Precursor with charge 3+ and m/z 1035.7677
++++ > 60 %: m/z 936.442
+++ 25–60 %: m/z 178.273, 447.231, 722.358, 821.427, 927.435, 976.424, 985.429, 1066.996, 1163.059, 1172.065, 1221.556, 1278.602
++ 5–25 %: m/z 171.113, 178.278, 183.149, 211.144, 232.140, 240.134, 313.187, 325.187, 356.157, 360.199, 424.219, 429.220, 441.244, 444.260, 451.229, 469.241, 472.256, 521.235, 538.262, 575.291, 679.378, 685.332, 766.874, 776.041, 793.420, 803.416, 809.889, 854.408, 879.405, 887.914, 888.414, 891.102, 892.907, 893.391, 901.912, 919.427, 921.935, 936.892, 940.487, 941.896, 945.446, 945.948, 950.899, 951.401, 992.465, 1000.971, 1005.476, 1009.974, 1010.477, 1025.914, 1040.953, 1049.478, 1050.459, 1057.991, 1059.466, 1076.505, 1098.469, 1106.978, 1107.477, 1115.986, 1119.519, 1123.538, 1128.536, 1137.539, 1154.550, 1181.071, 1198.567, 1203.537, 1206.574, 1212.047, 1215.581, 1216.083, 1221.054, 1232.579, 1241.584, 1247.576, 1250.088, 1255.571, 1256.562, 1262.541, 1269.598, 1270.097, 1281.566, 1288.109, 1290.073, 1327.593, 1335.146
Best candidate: AAIGSS[Phospho]PLNFPSS[Phospho]SQRQNS[Phospho]DVFQSQGR
Estimated probability: 0.45
Other candidates: AAIGS[Phospho]SPLNFPSS[Phospho]SQRQNS[Phospho]DVFQSQGR 0.15; AAIGSS[Phospho]PLNFPS[Phospho]SSQRQNS[Phospho]DVFQSQGR 0.10; AAIGSS[Phospho]PLNFPSS[Phospho]S[Phospho]QRQNSDVFQSQGR 0.05
Protein: DNA replication licensing factor MCM4 (MCM4, P30665)
Position in protein: 64-90
Taxon: Saccharomyces cerevisiae
Observed mass: 3104.281 Da
Labelled peaks, taking the likeliest candidate:
ion	m/z
y7	821.427
y17-H3PO4^2	985.429
y6	722.358
y21-H3PO4^2 13C	1221.556
y4	447.231
internal-PLN	325.187
b6-H3PO4	469.241
y5	575.291
y21-H3PO4^2	1221.054
b4	313.187
y19-H3PO4^2	1115.986
y11-H3PO4	1247.576
y2	232.140
y10-H3PO4	1119.519
y3	360.199
b9-H3PO4	793.420
internal-PLNF	472.256
y15-H3PO4^2	893.391
y14-H3PO4^2	809.889
b10-H3PO4	940.487
b8-H3PO4	679.378
y8-NH3	919.427
y4-H2O	429.220
y17-NH3^2	1025.914
y9-H3PO4	1005.476
y7-H2O	803.416

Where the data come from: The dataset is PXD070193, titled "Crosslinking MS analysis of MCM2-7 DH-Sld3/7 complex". Sample source (organism): Saccharomyces cerevisiae. Sample details: run type: fraction series; material: purified MCM2-7 double hexamer-Sld3/Sld7 protein complex; treatment: BS3 crosslinking; dose: 5 mM BS3; extract: tryptic peptides, size exclusion enriched crosslinked peptides; fraction: SEC fraction 10. The proteins had been digested by trypsin. Instrument of acquisition: Orbitrap Fusion Lumos.